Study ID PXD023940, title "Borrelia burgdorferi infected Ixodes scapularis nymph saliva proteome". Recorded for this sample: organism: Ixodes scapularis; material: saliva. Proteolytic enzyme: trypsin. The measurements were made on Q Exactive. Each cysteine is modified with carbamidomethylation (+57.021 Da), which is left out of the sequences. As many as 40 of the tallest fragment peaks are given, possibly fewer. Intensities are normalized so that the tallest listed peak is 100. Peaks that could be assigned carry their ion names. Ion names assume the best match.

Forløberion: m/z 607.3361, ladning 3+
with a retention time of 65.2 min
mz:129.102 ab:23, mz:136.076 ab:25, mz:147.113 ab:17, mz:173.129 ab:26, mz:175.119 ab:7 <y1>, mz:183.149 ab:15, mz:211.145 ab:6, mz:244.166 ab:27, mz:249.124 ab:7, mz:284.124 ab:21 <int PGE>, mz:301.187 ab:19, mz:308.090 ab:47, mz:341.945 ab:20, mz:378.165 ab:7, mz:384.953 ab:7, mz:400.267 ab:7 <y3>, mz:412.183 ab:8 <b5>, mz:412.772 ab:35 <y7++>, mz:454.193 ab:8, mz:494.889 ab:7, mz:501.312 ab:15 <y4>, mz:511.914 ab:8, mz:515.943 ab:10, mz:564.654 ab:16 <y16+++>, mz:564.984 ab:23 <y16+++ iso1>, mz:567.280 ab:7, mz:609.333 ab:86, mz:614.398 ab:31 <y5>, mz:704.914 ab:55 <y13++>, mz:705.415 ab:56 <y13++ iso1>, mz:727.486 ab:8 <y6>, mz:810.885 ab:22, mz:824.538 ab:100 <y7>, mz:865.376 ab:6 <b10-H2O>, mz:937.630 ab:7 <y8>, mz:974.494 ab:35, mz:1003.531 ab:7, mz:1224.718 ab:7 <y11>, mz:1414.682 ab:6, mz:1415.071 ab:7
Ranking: {"AGPGEPSDATLPIITKPR": 0.99}
Monoisotopic mass: 1818.9840 Da
Share of listed intensity explained: 47%
Backbone bonds with an ion: 10 of 17
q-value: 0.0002
Residues whose order the peaks leave open: A1-G2, P3-E5, P6-S7, D8-T10, K16-P17